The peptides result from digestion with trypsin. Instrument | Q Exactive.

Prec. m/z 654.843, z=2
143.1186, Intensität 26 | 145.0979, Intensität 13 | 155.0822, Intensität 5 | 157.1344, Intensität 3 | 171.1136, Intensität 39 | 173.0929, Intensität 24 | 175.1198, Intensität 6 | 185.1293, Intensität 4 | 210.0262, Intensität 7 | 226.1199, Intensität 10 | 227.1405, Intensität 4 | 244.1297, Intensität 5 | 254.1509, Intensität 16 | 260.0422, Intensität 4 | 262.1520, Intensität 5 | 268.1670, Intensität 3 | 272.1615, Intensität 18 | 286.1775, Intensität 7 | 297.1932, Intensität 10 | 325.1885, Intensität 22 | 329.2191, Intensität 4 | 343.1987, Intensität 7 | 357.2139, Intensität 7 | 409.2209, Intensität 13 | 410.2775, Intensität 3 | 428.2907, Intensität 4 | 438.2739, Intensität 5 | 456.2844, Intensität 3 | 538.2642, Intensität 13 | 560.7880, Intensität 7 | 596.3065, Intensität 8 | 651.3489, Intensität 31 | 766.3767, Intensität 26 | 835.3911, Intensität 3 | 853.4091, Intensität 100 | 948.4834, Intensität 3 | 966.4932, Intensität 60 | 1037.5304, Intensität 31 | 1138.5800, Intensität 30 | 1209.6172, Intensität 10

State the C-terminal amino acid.
R, arginine.

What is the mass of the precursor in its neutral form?
1307.671 Da, the result of (m/z minus 1.00728) times 2.

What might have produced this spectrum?
VATALSDLEFSR (firm, 99%)

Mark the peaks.
175.1198 (y1), 262.1520 (y2), 409.2209 (y3), 538.2642 (y4), 651.3489 (y5), 766.3767 (y6), 853.4091 (y7), 966.4932 (y8), 1037.5304 (y9), 1138.5800 (y10), 1209.6172 (y11), 171.1136 (b2), 272.1615 (b3), 343.1987 (b4), 456.2844 (b5), 835.3911 (y7-H2O), 948.4834 (y8-H2O), 560.7880 (y10-H2O++), 596.3065 (y11-H2O++), 254.1509 (b3-H2O), 325.1885 (b4-H2O), 438.2739 (b5-H2O), 143.1186 (a2), 428.2907 (a5), 145.0979 (internal AT-CO), 155.0822 (internal AT-H2O), 157.1344 (internal AL-CO), 173.0929 (internal AT), 185.1293 (internal AL), 226.1199 (internal ATA-H2O), 244.1297 (internal ATA), 268.1670 (internal TAL-H2O), 286.1775 (internal TAL), 357.2139 (internal ATAL)